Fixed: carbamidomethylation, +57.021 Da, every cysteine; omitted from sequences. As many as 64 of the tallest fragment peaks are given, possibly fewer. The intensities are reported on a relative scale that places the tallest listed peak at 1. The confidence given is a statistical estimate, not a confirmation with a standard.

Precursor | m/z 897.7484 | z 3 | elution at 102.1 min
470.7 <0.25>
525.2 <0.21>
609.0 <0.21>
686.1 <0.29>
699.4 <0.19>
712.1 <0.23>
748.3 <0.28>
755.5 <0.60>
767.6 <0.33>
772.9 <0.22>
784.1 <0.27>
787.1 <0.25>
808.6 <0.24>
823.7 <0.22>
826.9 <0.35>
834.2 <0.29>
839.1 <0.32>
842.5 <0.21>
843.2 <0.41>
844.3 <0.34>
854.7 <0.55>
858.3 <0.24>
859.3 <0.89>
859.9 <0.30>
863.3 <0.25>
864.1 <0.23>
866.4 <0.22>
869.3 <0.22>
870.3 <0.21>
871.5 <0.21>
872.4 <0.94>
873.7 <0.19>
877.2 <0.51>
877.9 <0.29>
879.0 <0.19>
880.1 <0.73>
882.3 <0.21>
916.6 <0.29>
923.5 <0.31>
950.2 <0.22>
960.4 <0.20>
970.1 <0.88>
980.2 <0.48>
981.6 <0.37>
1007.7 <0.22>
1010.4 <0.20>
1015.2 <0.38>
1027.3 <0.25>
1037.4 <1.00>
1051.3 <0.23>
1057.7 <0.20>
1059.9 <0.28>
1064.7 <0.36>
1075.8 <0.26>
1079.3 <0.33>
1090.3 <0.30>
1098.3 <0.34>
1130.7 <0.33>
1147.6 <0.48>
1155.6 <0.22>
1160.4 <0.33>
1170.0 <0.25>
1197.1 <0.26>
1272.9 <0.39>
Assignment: SENRNEGSSQAAKANSDTQTPSHFK - 30% / IDSDSDGFLTENELSQ(+0.98)WIQMSFK - 15% / IDSDSDGFLTENELSQWIQMSFK with an M+1 precursor - 10%
Measured neutral mass: 2690.223 Da
Annotation (best match):
712.1 → b6-H2O
772.9 → b15 2+
787.1 → b7
873.7 → b17 2+
981.6 → y19 2+
1147.6 → y10
1160.4 → b11
1272.9 → b24 2+

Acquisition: Proteolysis: trypsin. Fragmentation type: CID. Expect fragment mass errors of up to 0.5 m/z.